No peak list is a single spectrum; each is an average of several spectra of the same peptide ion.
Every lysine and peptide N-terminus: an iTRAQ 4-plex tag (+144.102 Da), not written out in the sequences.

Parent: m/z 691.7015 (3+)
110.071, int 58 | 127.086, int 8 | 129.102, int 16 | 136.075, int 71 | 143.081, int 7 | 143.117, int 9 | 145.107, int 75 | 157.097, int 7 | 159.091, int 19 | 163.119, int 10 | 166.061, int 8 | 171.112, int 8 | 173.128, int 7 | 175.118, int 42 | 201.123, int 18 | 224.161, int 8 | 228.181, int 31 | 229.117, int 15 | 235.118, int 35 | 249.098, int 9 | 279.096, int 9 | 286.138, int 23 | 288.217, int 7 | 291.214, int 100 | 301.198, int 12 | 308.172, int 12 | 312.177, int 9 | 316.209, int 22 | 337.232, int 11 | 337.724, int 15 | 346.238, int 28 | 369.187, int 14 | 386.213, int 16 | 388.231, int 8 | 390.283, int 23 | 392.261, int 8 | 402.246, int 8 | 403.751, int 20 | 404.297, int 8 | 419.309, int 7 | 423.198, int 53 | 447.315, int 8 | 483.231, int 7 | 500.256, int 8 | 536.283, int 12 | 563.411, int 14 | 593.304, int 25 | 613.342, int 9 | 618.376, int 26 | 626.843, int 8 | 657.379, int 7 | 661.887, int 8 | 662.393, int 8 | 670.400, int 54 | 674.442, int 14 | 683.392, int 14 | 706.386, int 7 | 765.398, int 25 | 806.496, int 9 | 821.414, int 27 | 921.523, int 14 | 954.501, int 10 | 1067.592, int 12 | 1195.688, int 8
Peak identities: y(1)+ at 291.214, y(2)+ at 563.411, y(3)++ at 346.238, y(4)+ at 806.496, y(4)++ at 403.751, y(5)+ at 921.523, y(8)++ at 626.843, b(1)+ at 308.172, b(2)+ at 423.198, b(3)+ at 536.283, b(4)+ at 593.304, b(5)+ at 706.386, b(6)+ at 821.414, y(3)-NH3+ at 674.442, y(3)-NH3++ at 337.724, int. DLG at 286.138, immonium Y at 136.075, cleaved tag at 145.107
Ranked matches:
  YDLGLDMTVDDQKK (99%)
Bond coverage: 11 of 13

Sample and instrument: The sample material stems from Plasmodium falciparum. Fragmentation technique: HCD.